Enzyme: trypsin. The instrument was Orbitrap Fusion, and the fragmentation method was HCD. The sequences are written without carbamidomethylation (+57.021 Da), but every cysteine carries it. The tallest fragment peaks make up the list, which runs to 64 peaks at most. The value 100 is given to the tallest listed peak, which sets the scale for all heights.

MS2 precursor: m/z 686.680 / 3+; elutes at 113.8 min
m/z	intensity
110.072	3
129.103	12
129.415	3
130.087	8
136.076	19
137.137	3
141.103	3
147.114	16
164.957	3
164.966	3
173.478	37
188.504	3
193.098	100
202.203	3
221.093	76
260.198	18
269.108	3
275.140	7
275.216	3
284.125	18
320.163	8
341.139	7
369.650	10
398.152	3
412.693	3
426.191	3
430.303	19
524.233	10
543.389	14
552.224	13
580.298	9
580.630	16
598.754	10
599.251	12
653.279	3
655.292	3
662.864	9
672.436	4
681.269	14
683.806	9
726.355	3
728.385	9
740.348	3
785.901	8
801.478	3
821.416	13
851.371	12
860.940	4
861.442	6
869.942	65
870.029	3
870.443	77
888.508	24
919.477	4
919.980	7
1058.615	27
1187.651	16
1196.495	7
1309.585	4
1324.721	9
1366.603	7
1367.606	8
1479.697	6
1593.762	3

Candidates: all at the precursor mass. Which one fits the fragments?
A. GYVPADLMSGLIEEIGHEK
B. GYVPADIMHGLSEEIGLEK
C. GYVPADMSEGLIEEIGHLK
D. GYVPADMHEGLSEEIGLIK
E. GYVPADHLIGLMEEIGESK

Answer: D

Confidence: near certain
Matched peaks:
m/z 110.07: Imm-H
m/z 129.10: y1-H2O
m/z 130.09: y1-NH3
m/z 136.08: Imm-Y
m/z 147.11: y1
m/z 193.10: a2
m/z 221.09: b2
m/z 260.20: y2
m/z 269.11: internal MH
m/z 284.13: internal PAD
m/z 320.16: b3
m/z 398.15: internal MHE
m/z 430.30: y4
m/z 543.39: y5
m/z 552.22: internal PADMH
m/z 580.30: y16+++
m/z 580.63: y16+++ M+1
m/z 662.86: y12++
m/z 672.44: y6
m/z 681.27: internal PADMHE
m/z 728.39: y13++
m/z 785.90: y14++
m/z 801.48: y7
m/z 821.42: y15++
m/z 860.94: y16-H2O++
m/z 861.44: y16-H2O++ M+1
m/z 869.94: y16++
m/z 870.44: y16++ M+1
m/z 888.51: y8
m/z 919.48: y17++
m/z 919.98: y17++ M+1
m/z 1058.62: y10
m/z 1187.65: y11
m/z 1324.72: y12